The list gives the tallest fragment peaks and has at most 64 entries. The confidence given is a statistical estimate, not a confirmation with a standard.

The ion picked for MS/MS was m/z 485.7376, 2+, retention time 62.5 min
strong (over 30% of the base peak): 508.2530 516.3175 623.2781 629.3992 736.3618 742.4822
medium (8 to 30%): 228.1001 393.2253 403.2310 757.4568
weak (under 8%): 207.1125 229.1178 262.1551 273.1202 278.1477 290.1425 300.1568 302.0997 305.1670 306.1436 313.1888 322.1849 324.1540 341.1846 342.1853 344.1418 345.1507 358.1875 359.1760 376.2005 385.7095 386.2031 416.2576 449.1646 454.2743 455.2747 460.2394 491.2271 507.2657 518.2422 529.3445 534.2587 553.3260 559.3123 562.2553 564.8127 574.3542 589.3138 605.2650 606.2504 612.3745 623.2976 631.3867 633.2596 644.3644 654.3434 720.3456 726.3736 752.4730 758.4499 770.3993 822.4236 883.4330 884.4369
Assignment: SFLDDAFR, secure
Modified residues: none; Precursor error: +5.2 ppm; Share of listed intensity explained: 46%; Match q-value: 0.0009; From protein: Cytoplasmic dynein 1 heavy chain 1 (DYNC1H1, Q14204); Protein's organism: Homo sapiens; Observed mass: 969.461 Da; Residues the ladder does not order: F7-R8
Annotated peaks:
* 322.1849 = y2
* 393.2253 = y3
* 508.2530 = y4
* 623.2781 = y5
* 736.3618 = y6
* 883.4330 = y7
* 376.2005 = y3-NH3
* 491.2271 = y4-NH3
* 605.2650 = y5-H2O
* 606.2504 = y5-NH3
* 207.1125 = a2
* 229.1178 = LD internal
* 302.0997 = DDA internal
* 449.1646 = DDAF internal

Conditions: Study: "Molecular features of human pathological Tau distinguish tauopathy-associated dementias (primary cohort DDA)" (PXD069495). The specimen is from Homo sapiens. Conditions of this sample: material: cerebral cortex; clinical group: chronic traumatic encephalopathy; extract: sarkosyl-insoluble fraction. The digesting enzyme was trypsin. Data acquired on timsTOF Pro.